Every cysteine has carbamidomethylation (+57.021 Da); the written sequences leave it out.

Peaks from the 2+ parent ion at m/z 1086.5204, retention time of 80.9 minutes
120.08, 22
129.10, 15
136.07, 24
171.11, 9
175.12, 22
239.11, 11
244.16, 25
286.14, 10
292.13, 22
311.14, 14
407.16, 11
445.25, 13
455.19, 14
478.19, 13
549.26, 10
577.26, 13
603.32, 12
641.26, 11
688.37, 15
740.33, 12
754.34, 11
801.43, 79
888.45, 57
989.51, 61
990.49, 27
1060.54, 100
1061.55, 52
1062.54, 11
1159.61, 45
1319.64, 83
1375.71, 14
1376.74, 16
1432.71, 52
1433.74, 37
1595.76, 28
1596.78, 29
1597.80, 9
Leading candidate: VADSGFYLCVATSPTGTAQAR
Estimated probability: 99%
Other candidates: none
Chemical formula: C93H146N26O32S
Calculated monoisotopic mass: 2171.0317 Da
Explained intensity: 71%
Bond coverage: 13 of 20
From protein: Heparan sulfate proteoglycan 2 (Hspg2, F1LTJ5)
Organism: Rattus norvegicus
Neutral mass: 2171.026 Da
Peaks accounted for: 120.08: imm F; 136.07: imm Y; 171.11: b2; 175.12: y1; 286.14: b3; 292.13: internal SGF; 311.14: internal FY; 407.16: internal DSGF; 445.25: y4; 455.19: internal SGFY; 549.26: a6; 577.26: b6; 603.32: y6; 740.33: b7; 801.43: y8; 888.45: y9; 989.51: y10; 1060.54: y11; 1159.61: y12; 1319.64: y13; 1432.71: y14; 1595.76: y15

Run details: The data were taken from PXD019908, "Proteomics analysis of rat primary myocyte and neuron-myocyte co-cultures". The biological material was derived from Rattus norvegicus. Cell lysates run briefly into SDS-PAGE, in-gel reduction, alkylation and trypsin digestion; nanoLC on 50 cm C18 column with 2 h gradient, Q Exactive label-free DDA. Digested with trypsin. Spectrometer: Q Exactive.